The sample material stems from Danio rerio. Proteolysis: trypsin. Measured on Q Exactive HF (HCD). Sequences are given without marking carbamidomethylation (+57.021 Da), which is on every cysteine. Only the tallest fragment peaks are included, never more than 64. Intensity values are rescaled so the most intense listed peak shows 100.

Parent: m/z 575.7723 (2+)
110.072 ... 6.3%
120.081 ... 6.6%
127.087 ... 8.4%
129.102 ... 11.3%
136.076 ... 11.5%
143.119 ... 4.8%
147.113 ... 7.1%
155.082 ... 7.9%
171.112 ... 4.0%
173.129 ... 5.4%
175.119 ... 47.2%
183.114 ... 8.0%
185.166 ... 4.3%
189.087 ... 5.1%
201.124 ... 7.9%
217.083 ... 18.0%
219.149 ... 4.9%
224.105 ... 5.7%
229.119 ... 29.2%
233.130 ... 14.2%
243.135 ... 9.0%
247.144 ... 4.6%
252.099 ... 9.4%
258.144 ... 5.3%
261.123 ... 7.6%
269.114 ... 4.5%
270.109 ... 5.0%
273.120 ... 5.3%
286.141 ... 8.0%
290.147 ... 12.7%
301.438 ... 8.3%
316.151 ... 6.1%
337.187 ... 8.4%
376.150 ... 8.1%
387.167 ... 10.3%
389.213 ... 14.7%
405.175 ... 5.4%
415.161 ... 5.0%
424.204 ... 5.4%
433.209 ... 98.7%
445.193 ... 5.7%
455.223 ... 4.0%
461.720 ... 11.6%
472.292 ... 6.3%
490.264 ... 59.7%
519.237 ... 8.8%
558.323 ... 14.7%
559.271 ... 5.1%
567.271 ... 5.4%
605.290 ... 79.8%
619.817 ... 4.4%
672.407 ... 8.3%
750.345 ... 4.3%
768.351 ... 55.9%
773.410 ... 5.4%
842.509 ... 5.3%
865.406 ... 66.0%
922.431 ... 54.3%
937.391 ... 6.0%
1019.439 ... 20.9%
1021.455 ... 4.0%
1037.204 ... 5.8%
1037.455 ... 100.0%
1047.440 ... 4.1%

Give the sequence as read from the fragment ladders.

The neutral mass is 1149.530 Da for the 2+ precursor at m/z 575.7723.

y-ion series, C-terminus onward, starting at 19.018 (water plus a proton):
y1 175.119: +156.101 = R
y2 290.147: +115.028 = D
y3 389.213: +99.066 = V
y4 490.264: +101.051 = T
y5 605.290: +115.026 = D
y6 768.351: +163.061 = Y
y7 865.406: +97.055 = P
y8 922.431: +57.025 = G
y9 1037.455: +115.024 = possibly D
From the last y ion to the intact peptide (MH+): 113.08 = L/I

Series: b; read from: N-terminus; start: a proton (1.007):
b2 229.119: +228.112 = tentatively D + L/I, or E + V, or M + P, order unknown
b3 286.141: +57.022 = G

Result: L[gap 115.024]GPYDTVDR, incomplete where a mass is shown. Read L as L or I.

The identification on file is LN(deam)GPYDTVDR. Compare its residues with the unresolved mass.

115.024 Da is N(deam), whose residues add up to 115.027.
The whole peptide comes to 1149.530 Da, against 1149.530 measured.

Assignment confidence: 0.99
Fragment annotation:
127.087,internal GP-CO
136.076,imm Y
155.082,internal GP
175.119,y1
189.087,internal DT-CO
201.124,a2
217.083,internal DT
229.119,b2
233.130,internal PY-CO
258.144,a3
261.123,internal PY
269.114,b3-NH3
270.109,internal N(deam)GP
273.120,y2-NH3
286.141,b3
290.147,y2
316.151,internal DTV
376.150,internal PYD
389.213,y3
424.204,y7-H2O 2+
433.209,y7 2+
461.720,y8 2+
490.264,y4
519.237,y9 2+
605.290,y5
750.345,y6-H2O
768.351,y6
865.406,y7
922.431,y8
1019.439,y9-H2O
1037.455,y9